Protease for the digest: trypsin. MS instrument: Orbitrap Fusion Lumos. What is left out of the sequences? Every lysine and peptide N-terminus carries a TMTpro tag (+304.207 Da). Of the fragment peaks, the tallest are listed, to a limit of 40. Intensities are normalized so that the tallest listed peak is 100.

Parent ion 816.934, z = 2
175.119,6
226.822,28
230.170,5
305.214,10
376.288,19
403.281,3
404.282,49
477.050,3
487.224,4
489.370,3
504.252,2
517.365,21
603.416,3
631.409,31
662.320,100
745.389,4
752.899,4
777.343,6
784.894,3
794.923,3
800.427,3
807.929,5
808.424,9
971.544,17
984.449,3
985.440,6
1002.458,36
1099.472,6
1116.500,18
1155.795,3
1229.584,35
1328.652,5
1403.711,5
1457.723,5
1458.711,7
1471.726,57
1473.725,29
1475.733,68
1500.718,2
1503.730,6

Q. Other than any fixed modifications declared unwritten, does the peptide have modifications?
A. No, none to report.

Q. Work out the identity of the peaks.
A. 175.119 y1; 305.214 intact tag; 376.288 a1; 404.282 b1; 487.224 y4-17; 489.370 a2; 504.252 y4; 517.365 b2; 603.416 a3; 631.409 b3; 662.320 y6; 777.343 y7; 807.929 precursor-18(2+); 808.424 precursor-17(2+); 971.544 b6; 984.449 y9-18; 985.440 y9-17; 1002.458 y9; 1099.472 y10-17; 1116.500 y10; 1229.584 y11

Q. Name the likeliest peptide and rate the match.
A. VINPQDGTNQSR (99%)